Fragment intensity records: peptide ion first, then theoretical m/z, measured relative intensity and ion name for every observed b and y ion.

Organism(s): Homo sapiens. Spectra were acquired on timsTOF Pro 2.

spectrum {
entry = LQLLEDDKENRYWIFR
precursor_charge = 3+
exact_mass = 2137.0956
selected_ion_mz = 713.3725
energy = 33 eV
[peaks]
242.15[46.63] b2
322.19[21.15] y2
355.23[16.82] b3
468.32[18.27] b4
527.78[51.46] y7(2+)
592.30[11.54] y8(2+)
621.35[9.61] y4
656.35[32.69] y9(2+)
713.86[29.32] y10(2+)
771.38[5.29] y11(2+)
784.41[5.77] y5
827.41[20.19] b7
835.90[25.00] y12(2+)
892.44[100.00] y13(2+)
908.97[33.18] b14(2+)
940.52[22.60] y6
948.98[97.12] y14(2+)
1013.01[33.64] y15(2+)
1084.55[4.81] b9
}

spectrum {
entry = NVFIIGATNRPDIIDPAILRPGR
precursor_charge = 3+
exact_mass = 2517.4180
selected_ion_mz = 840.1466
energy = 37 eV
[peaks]
329.19[5.48] y3
361.19[11.40] b3
440.28[100.00] y8(2+)
474.27[9.28] b4
485.29[8.44] y4
497.79[8.65] y9(2+)
587.36[4.43] b5
598.38[8.86] y5
610.88[14.56] y11(2+)
644.38[19.20] b6
706.39[2.11] b13(2+)
820.44[2.11] b15(2+)
879.55[5.06] y8
938.03[2.32] y17(2+)
966.54[13.29] y18(2+)
994.58[2.74] y9
1023.08[16.66] y19(2+)
1079.63[6.54] y20(2+)
1095.62[2.74] b20(2+)
1144.15[2.11] b21(2+)
1153.16[6.96] y21(2+)
1202.69[4.64] y22(2+)
1298.69[4.64] b12
1432.83[2.11] y13
1639.88[2.11] b15
}

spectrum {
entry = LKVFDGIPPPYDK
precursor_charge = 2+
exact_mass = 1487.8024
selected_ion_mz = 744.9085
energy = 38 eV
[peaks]
242.19[64.31] b2
262.14[42.07] y2
341.25[44.43] b3
425.20[7.93] y3
488.32[18.25] b4
522.26[24.60] y4
603.35[88.09] b5
619.31[53.17] y5
660.37[27.78] b6
716.36[100.00] y6
773.46[27.78] b7
829.45[15.87] y7
870.51[43.65] b8
886.47[7.93] y8
967.56[8.73] b9
1001.49[38.89] y9
1148.56[71.44] y10
1227.68[30.96] b11
1247.63[7.93] y11
}